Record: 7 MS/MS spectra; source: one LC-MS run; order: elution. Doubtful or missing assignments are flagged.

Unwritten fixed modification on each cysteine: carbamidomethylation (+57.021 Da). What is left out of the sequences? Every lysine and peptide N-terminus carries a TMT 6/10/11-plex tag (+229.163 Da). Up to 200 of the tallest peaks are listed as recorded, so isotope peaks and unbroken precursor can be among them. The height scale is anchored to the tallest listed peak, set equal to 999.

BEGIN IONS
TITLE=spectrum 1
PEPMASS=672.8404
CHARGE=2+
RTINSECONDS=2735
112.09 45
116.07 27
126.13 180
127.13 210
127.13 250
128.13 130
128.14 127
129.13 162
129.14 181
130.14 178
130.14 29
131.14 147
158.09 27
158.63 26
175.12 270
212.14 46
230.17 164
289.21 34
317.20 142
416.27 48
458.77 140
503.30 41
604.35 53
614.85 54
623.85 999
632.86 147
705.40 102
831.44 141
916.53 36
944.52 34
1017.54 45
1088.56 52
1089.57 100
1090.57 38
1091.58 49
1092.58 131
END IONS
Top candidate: SVSTTGS[Phospho]LQR, 99%
Modified residues: phosphorylation on S7
From protein: CLIP-associating protein 1 (Clasp1, Q80TV8)
Position in protein: 588-597
Labelled peaks:
m/z 112.09: imm R-NH3
m/z 126.13: reporter ion
m/z 127.13: reporter ion
m/z 127.13: reporter ion
m/z 128.13: reporter ion
m/z 128.14: reporter ion
m/z 129.13: reporter ion
m/z 129.14: reporter ion
m/z 130.14: reporter ion
m/z 130.14: reporter ion
m/z 131.14: reporter ion
m/z 158.09: y1-NH3
m/z 175.12: y1
m/z 230.17: cleaved tag
m/z 289.21: a1
m/z 317.20: b1
m/z 416.27: b2
m/z 503.30: b3
m/z 604.35: b4
m/z 623.85: precursor-H3PO4++
m/z 705.40: b5
m/z 831.44: b7-H3PO4
m/z 944.52: b8-H3PO4

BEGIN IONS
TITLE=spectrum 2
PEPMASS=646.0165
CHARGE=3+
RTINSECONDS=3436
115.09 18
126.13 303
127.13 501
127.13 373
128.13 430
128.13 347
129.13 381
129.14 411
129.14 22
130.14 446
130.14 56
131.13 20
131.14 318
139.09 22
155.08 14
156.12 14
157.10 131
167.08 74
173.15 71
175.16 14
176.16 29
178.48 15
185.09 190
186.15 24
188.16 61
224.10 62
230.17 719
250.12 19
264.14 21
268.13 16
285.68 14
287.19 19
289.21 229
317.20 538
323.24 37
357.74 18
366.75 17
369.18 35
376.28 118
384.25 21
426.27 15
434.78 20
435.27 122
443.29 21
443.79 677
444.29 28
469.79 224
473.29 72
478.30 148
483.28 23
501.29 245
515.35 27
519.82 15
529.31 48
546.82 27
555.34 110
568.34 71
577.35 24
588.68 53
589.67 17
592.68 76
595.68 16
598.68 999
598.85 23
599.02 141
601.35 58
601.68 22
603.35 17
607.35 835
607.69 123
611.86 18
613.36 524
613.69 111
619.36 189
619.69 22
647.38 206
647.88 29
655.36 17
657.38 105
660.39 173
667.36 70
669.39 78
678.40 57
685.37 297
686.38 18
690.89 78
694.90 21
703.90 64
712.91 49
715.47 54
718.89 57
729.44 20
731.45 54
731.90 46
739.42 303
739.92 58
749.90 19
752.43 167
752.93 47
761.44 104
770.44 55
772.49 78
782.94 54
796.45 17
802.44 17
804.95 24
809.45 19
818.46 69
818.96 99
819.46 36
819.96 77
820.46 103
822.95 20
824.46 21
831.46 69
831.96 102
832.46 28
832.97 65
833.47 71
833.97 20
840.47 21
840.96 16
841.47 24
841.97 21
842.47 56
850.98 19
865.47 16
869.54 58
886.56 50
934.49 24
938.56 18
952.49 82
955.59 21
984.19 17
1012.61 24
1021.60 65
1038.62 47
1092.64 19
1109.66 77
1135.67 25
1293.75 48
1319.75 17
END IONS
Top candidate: SPSPSPTS[Phospho]PGSLRK, 98%
Modified residues: phosphorylation on S8
From protein: Serine/threonine-protein kinase DCLK1 (Dclk1, Q9JLM8)
Position in protein: 330-343
Labelled peaks:
m/z 126.13: reporter ion
m/z 127.13: reporter ion
m/z 127.13: reporter ion
m/z 128.13: reporter ion
m/z 128.13: reporter ion
m/z 129.13: reporter ion
m/z 129.14: reporter ion
m/z 129.14: reporter ion
m/z 130.14: reporter ion
m/z 130.14: reporter ion
m/z 131.13: reporter ion
m/z 131.14: reporter ion
m/z 230.17: cleaved tag
m/z 289.21: a1
m/z 317.20: b1
m/z 323.24: y3++
m/z 357.74: y4-H2O++
m/z 366.75: y4++
m/z 369.18: internal PSPS
m/z 376.28: y1
m/z 434.78: y6-H2O++
m/z 435.27: y6-NH3++
m/z 443.79: y6++
m/z 444.29: y6++ M+1
m/z 473.29: a3
m/z 478.30: y7-H3PO4++
m/z 483.28: b3-H2O
m/z 501.29: b3
m/z 515.35: y2-NH3
m/z 577.35: y9-H3PO4++
m/z 613.36: precursor-H3PO4+++
m/z 613.69: precursor-H3PO4+++ M+1
m/z 657.38: a5
m/z 667.36: b5-H2O
m/z 669.39: y11-H3PO4++
m/z 685.37: b5
m/z 686.38: b5 M+1
m/z 712.91: y12-H3PO4++
m/z 715.47: y4-NH3
m/z 731.90: b13-H3PO4++
m/z 761.44: y13-H3PO4++
m/z 772.49: y5-NH3
m/z 865.47: b7-H2O
m/z 869.54: y6-NH3
m/z 886.56: y6
m/z 952.49: b8-H3PO4
m/z 955.59: y7-H3PO4

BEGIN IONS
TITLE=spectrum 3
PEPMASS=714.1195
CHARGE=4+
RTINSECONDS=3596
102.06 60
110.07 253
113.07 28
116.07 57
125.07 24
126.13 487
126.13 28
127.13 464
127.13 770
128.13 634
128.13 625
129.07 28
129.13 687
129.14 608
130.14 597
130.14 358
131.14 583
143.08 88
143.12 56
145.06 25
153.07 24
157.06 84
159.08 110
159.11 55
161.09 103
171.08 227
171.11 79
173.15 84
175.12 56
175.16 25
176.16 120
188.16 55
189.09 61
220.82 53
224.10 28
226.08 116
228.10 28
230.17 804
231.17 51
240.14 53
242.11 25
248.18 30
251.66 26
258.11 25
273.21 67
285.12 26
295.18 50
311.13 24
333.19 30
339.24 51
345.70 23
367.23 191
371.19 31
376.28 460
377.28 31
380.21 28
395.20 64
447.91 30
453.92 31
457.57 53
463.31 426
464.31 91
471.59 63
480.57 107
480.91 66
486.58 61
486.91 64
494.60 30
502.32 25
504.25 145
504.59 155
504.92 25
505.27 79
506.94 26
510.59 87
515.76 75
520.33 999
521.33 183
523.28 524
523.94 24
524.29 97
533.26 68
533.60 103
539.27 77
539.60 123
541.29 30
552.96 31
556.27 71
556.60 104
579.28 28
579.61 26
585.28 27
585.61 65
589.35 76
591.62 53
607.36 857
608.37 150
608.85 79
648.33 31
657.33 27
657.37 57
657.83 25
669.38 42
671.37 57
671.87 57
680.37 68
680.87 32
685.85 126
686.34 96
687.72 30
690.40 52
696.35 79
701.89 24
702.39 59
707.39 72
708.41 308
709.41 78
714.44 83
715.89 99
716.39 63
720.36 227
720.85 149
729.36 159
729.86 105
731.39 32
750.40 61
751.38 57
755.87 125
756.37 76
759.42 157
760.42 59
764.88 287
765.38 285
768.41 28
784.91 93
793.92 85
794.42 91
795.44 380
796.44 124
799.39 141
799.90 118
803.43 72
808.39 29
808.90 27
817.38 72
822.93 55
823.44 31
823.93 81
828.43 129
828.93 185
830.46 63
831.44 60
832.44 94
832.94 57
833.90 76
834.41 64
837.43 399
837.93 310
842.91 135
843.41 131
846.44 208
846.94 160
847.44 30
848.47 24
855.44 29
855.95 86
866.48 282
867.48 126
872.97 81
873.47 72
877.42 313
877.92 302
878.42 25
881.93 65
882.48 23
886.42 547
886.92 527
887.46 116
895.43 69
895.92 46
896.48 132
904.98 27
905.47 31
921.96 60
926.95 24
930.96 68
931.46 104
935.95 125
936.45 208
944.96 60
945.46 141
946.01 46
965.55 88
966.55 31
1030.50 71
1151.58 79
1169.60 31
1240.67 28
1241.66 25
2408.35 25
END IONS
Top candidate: HSS[Phospho]PVGRPSVGSASSSVVASTSGSK, 75%; or HS[Phospho]SPVGRPSVGSASSSVVASTSGSK, 20%
Labelled peaks, taking the likeliest candidate:
m/z 110.07: imm H
m/z 126.13: reporter ion
m/z 126.13: reporter ion
m/z 127.13: reporter ion
m/z 127.13: reporter ion
m/z 128.13: reporter ion
m/z 128.13: reporter ion
m/z 129.13: reporter ion
m/z 129.14: reporter ion
m/z 130.14: reporter ion
m/z 130.14: reporter ion
m/z 131.14: reporter ion
m/z 143.12: internal VA-CO
m/z 145.06: internal GS
m/z 159.08: internal SA
m/z 161.09: internal ST-CO
m/z 171.08: internal ST-H2O
m/z 171.11: internal VA
m/z 189.09: internal ST
m/z 230.17: cleaved tag
m/z 231.17: cleaved tag M+1
m/z 251.66: y3-H2O++
m/z 295.18: y4-H2O++
m/z 311.13: b3++
m/z 339.24: a1
m/z 345.70: y5-H2O++
m/z 367.23: b1
m/z 376.28: y1
m/z 377.28: y1 M+1
m/z 457.57: b11+++
m/z 463.31: y2
m/z 464.31: y2 M+1
m/z 486.58: b12+++
m/z 486.91: b12+++ M+1
m/z 502.32: y3-H2O
m/z 515.76: b7++
m/z 520.33: y3
m/z 521.33: y3 M+1
m/z 523.28: b3-H3PO4
m/z 524.29: b3-H3PO4 M+1
m/z 539.27: b14+++
m/z 539.60: b14+++ M+1
m/z 589.35: y4-H2O
m/z 607.36: y4
m/z 608.37: y4 M+1
m/z 648.33: b10-H2O++
m/z 657.33: b10++
m/z 657.83: b10++ M+1
m/z 680.37: b12-H3PO4++
m/z 680.87: b12-H3PO4++ M+1
m/z 685.85: b11++
m/z 686.34: b11++ M+1
m/z 690.40: y5-H2O
m/z 708.41: y5
m/z 709.41: y5 M+1
m/z 715.89: b13-H3PO4++
m/z 716.39: b13-H3PO4++ M+1
m/z 720.36: b12-H2O++
m/z 720.85: b12-H2O++ M+1
m/z 729.36: b12++
m/z 729.86: b12++ M+1
m/z 755.87: b13-H2O++
m/z 756.37: b13-H2O++ M+1
m/z 764.88: b13++
m/z 765.38: b13++ M+1
m/z 795.44: y6
m/z 796.44: y6 M+1
m/z 799.39: b14-H2O++
m/z 799.90: b14-H2O++ M+1
m/z 808.39: b14++
m/z 808.90: b14++ M+1
m/z 817.38: b5
m/z 842.91: b15-H2O++
m/z 843.41: b15-H2O++ M+1
m/z 846.44: b16-H3PO4++
m/z 846.94: b16-H3PO4++ M+1
m/z 847.44: b16-H3PO4++ M+2
m/z 848.47: y7-H2O
m/z 855.44: y17-NH3++
m/z 866.48: y7
m/z 867.48: y7 M+1
m/z 886.42: b16-H2O++
m/z 886.92: b16-H2O++ M+1
m/z 895.43: b16++
m/z 935.95: b17-H2O++
m/z 936.45: b17-NH3++
m/z 944.96: b17++
m/z 965.55: y8
m/z 966.55: y8 M+1
m/z 1030.50: b7

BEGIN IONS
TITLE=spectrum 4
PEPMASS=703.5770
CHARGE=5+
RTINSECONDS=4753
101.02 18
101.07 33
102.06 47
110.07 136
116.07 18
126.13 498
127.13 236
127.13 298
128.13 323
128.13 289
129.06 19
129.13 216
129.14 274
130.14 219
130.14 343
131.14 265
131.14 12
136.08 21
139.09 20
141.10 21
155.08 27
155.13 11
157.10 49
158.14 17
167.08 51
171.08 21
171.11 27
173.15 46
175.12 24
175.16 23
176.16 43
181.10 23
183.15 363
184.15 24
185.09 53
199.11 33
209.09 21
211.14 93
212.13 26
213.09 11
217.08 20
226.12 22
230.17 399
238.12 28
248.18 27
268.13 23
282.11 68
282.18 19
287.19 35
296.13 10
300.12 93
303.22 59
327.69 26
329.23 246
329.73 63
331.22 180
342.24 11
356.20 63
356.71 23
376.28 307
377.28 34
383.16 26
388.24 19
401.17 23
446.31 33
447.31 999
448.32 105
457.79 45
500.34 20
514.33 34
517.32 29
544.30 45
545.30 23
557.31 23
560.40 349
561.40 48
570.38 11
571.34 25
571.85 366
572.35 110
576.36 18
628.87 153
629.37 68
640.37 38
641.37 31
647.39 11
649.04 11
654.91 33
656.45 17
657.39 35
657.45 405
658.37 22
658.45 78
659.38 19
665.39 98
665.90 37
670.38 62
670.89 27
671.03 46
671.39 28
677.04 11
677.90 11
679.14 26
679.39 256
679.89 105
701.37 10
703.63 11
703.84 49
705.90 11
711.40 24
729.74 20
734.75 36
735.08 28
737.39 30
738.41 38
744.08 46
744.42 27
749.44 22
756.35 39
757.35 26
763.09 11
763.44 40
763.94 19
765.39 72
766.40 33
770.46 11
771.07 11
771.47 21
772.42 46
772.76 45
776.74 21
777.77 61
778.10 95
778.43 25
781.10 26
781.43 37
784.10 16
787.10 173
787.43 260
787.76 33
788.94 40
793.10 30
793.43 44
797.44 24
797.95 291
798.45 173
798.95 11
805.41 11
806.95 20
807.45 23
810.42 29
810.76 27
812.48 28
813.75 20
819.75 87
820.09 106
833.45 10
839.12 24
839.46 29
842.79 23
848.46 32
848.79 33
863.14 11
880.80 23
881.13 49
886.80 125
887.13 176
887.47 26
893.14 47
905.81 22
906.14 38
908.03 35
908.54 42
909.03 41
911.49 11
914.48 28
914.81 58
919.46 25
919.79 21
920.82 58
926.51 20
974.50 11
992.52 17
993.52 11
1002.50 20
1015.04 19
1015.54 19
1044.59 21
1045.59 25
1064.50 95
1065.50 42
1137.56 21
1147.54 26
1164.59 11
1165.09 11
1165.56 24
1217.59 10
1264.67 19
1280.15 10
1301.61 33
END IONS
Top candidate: TPEKLDNTPAS[Phospho]PPRSPTEPSDTPIAK, 80%; or TPEKLDNT[Phospho]PASPPRSPTEPSDTPIAK, 5%; or TPEKLDNTPASPPRS[Phospho]PTEPSDTPIAK, 5%
From protein: Transforming acidic coiled-coil-containing protein 2 (Tacc2, Q9JJG0)
Position in protein: 500-525
Labelled peaks, taking the likeliest candidate:
m/z 102.06: imm E
m/z 126.13: reporter ion
m/z 127.13: reporter ion
m/z 127.13: reporter ion
m/z 128.13: reporter ion
m/z 128.13: reporter ion
m/z 129.13: reporter ion
m/z 129.14: reporter ion
m/z 130.14: reporter ion
m/z 130.14: reporter ion
m/z 131.14: reporter ion
m/z 131.14: reporter ion
m/z 157.10: internal SP-CO
m/z 167.08: internal SP-H2O
m/z 171.11: internal TP-CO
m/z 181.10: internal TP-H2O
m/z 183.15: internal PI-CO
m/z 184.15: internal PI-CO M+1
m/z 185.09: internal SP
m/z 199.11: internal TP
m/z 211.14: internal PI
m/z 217.08: internal DT
m/z 230.17: cleaved tag
m/z 282.11: internal PSD-H2O
m/z 282.18: internal PIA
m/z 300.12: internal PSD
m/z 303.22: a1
m/z 329.23: y4++
m/z 329.73: y4++ M+1
m/z 331.22: b1
m/z 376.28: y1
m/z 377.28: y1 M+1
m/z 401.17: internal PSDT
m/z 447.31: y2
m/z 448.32: y2 M+1
m/z 457.79: b4++
m/z 514.33: b5++
m/z 557.31: b3
m/z 560.40: y3
m/z 561.40: y3 M+1
m/z 571.85: b6++
m/z 572.35: b6++ M+1
m/z 628.87: b7++
m/z 629.37: b7++ M+1
m/z 657.45: y4
m/z 658.45: y4 M+1
m/z 670.38: b8-H2O++
m/z 670.89: b8-H2O++ M+1
m/z 671.39: b8-H2O++ M+2
m/z 679.39: b8++
m/z 679.89: b8++ M+1
m/z 763.44: b10++
m/z 763.94: b10++ M+1
m/z 776.74: b17+++
m/z 797.95: b11-H3PO4++
m/z 798.45: b11-H3PO4++ M+1
m/z 798.95: b11-H3PO4++ M+2
m/z 812.48: internal PEKLD
m/z 819.75: b18+++
m/z 820.09: b18+++ M+1
m/z 919.46: b21+++
m/z 919.79: b21+++ M+1
m/z 926.51: internal PEKLDN

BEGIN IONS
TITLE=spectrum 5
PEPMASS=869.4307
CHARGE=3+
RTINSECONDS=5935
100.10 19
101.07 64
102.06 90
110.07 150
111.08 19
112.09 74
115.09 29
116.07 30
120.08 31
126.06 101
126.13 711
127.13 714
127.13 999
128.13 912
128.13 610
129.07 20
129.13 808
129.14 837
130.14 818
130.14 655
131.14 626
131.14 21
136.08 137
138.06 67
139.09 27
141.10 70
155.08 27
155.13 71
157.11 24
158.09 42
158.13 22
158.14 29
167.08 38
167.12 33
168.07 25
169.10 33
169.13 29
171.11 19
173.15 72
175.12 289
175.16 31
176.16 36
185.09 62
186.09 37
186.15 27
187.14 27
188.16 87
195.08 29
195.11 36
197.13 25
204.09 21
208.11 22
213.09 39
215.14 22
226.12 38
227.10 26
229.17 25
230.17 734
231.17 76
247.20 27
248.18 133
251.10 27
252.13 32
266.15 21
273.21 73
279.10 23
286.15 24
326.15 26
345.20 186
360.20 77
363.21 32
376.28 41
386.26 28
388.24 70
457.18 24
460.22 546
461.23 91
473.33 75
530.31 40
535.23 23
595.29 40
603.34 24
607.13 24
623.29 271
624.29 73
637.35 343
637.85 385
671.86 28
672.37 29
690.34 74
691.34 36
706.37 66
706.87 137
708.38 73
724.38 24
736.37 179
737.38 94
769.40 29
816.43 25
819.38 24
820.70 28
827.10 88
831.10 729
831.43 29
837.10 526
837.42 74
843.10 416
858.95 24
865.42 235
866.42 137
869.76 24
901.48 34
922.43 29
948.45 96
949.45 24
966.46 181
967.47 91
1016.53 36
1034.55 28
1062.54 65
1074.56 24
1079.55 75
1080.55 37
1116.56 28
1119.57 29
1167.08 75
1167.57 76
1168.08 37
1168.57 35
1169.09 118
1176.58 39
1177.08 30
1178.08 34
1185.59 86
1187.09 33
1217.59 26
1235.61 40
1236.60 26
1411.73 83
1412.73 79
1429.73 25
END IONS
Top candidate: DDYLETLSS[Phospho]PKECGLGQR, 90%; or DDYLETLS[Phospho]SPKECGLGQR, 5%
Modified residues: phosphorylation on S9
From protein: SH3-containing GRB2-like protein 3-interacting protein 1 (Sgip1, Q8VD37)
Position in protein: 390-407
Labelled peaks, taking the likeliest candidate:
m/z 101.07: imm Q
m/z 102.06: imm E
m/z 112.09: imm R-NH3
m/z 126.13: reporter ion
m/z 127.13: reporter ion
m/z 127.13: reporter ion
m/z 128.13: reporter ion
m/z 128.13: reporter ion
m/z 129.13: reporter ion
m/z 129.14: reporter ion
m/z 130.14: reporter ion
m/z 130.14: reporter ion
m/z 131.14: reporter ion
m/z 131.14: reporter ion
m/z 136.08: imm Y
m/z 157.11: y1-H2O
m/z 158.09: y1-NH3
m/z 175.12: y1
m/z 230.17: cleaved tag
m/z 231.17: cleaved tag M+1
m/z 286.15: y2-NH3
m/z 345.20: b1
m/z 360.20: y3
m/z 460.22: b2
m/z 461.23: b2 M+1
m/z 530.31: y5
m/z 595.29: a3
m/z 623.29: b3
m/z 624.29: b3 M+1
m/z 637.35: y9++
m/z 637.85: y9++ M+1
m/z 671.86: y10-H3PO4++
m/z 690.34: y6
m/z 691.34: y6 M+1
m/z 708.38: a4
m/z 736.37: b4
m/z 737.38: b4 M+1
m/z 819.38: y7
m/z 837.42: a5
m/z 865.42: b5
m/z 866.42: b5 M+1
m/z 948.45: b6-H2O
m/z 949.45: b6-H2O M+1
m/z 966.46: b6
m/z 967.47: b6 M+1
m/z 1079.55: b7
m/z 1080.55: b7 M+1
m/z 1235.61: b9-H3PO4

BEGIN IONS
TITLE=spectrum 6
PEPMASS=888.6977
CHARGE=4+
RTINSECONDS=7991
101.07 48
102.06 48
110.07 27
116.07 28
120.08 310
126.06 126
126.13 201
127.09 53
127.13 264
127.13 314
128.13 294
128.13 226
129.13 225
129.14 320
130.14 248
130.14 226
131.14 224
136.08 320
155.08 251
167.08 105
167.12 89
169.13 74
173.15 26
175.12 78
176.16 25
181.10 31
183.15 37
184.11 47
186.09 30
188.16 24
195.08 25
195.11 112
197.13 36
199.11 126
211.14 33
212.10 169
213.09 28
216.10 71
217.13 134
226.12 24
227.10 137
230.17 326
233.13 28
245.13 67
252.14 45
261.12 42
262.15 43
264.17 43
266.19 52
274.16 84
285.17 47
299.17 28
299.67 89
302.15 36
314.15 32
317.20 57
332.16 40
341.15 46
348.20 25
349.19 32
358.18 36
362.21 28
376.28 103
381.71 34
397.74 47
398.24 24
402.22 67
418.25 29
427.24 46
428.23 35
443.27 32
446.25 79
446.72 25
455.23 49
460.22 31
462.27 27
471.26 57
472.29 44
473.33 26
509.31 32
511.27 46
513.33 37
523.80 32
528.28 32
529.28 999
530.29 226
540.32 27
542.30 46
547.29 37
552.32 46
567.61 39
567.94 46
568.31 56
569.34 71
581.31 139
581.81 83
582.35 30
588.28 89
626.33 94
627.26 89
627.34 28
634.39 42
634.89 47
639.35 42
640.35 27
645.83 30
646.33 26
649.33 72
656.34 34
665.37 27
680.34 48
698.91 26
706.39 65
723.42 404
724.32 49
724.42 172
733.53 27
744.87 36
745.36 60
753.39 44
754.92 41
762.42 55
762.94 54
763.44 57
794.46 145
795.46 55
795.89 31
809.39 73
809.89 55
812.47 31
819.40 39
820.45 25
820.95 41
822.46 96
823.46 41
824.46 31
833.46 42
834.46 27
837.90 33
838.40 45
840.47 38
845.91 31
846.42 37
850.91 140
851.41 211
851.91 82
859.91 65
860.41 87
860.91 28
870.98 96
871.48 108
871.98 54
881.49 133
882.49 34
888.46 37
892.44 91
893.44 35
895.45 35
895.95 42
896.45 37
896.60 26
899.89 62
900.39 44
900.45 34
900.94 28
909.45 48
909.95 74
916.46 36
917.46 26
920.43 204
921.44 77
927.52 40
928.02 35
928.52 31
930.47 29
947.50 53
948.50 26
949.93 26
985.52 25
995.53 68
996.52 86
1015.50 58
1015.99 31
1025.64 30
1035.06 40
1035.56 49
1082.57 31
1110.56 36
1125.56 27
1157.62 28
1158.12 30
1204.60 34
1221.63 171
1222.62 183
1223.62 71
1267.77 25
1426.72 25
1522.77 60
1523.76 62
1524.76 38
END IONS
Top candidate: SET[Phospho]PPVPPPPPYLANYPGFPENGTPGPPISR, 90%
Modified residues: phosphorylation on T3
From protein: Protein PRRC2A (Prrc2a, Q7TSC1)
Position in protein: 823-853
Labelled peaks:
m/z 102.06: imm E
m/z 120.08: imm F
m/z 126.13: reporter ion
m/z 127.13: reporter ion
m/z 127.13: reporter ion
m/z 128.13: reporter ion
m/z 128.13: reporter ion
m/z 129.13: reporter ion
m/z 129.14: reporter ion
m/z 130.14: reporter ion
m/z 130.14: reporter ion
m/z 131.14: reporter ion
m/z 136.08: imm Y
m/z 175.12: y1
m/z 230.17: cleaved tag
m/z 252.14: internal PGP
m/z 262.15: y2
m/z 285.17: y5++
m/z 299.17: internal LAN
m/z 302.15: internal PGF
m/z 317.20: b1
m/z 341.15: internal PEN
m/z 349.19: internal PGPP
m/z 358.18: internal PPY
m/z 362.21: y7++
m/z 418.25: a2
m/z 446.25: b2
m/z 455.23: internal PPPY
m/z 462.27: internal PGPPI
m/z 471.26: internal PPYL
m/z 472.29: y4
m/z 529.28: b3-H3PO4
m/z 530.29: b3-H3PO4 M+1
m/z 542.30: internal PPYLA
m/z 552.32: y5-NH3
m/z 568.31: internal PPPYL
m/z 569.34: y5
m/z 627.26: b3
m/z 639.35: internal PPPYLA
m/z 640.35: internal PPPYLA M+1
m/z 649.33: internal PPPPPY
m/z 656.34: internal PPYLAN
m/z 665.37: internal PPPPYL
m/z 706.39: y7-NH3
m/z 723.42: y7
m/z 724.32: b4
m/z 724.42: y7 M+1
m/z 822.46: b6-H3PO4
m/z 823.46: b6-H3PO4 M+1
m/z 824.46: b6-H3PO4 M+2
m/z 881.49: y9
m/z 882.49: y9 M+1
m/z 892.44: a6
m/z 893.44: a6 M+1
m/z 900.45: y17++
m/z 900.94: y17++ M+1
m/z 920.43: b6
m/z 921.44: b6 M+1
m/z 995.53: y10
m/z 1204.60: y12-NH3
m/z 1221.63: y12
m/z 1222.62: y12 M+1
m/z 1223.62: y12 M+2
m/z 1522.77: y15

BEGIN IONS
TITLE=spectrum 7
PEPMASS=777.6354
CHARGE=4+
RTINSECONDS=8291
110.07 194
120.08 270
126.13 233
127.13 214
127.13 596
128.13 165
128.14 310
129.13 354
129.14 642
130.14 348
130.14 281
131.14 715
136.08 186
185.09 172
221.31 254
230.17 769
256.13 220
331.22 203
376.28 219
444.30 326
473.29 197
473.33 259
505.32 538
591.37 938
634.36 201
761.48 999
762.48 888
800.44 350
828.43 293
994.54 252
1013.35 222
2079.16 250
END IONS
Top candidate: TLFLGIPDENFEDHSAPPS[Phospho]PEEK, 90%
Modified residues: phosphorylation on S19
From protein: Mitogen-activated protein kinase kinase kinase 5 (Map3k5, O35099)
Position in protein: 1022-1044
Labelled peaks:
m/z 110.07: imm H
m/z 120.08: imm F
m/z 126.13: reporter ion
m/z 127.13: reporter ion
m/z 127.13: reporter ion
m/z 128.13: reporter ion
m/z 128.14: reporter ion
m/z 129.13: reporter ion
m/z 129.14: reporter ion
m/z 130.14: reporter ion
m/z 130.14: reporter ion
m/z 131.14: reporter ion
m/z 230.17: cleaved tag
m/z 256.13: internal SAP
m/z 331.22: b1
m/z 376.28: y1
m/z 444.30: b2
m/z 505.32: y2
m/z 591.37: b3
m/z 634.36: y3
m/z 761.48: b5
m/z 762.48: b5 M+1
m/z 800.44: y5-H3PO4
m/z 994.54: y7-H3PO4

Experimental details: The sample derives from Mus musculus. Urea lysis, trypsin digestion, TMT 6/10-plex labelling, pTyr IP plus IMAC, pSer/pThr motif IP, high-pH fractionation, Fe-NTA; nanoLC-MS/MS on Q Exactive Plus/HF-X Orbitrap, HCD. Recorded for this sample: method: TMT labelled, phosphopeptide enrichment, LC-MS/MS. Cleaved with trypsin. Ion dissociation was performed by HCD.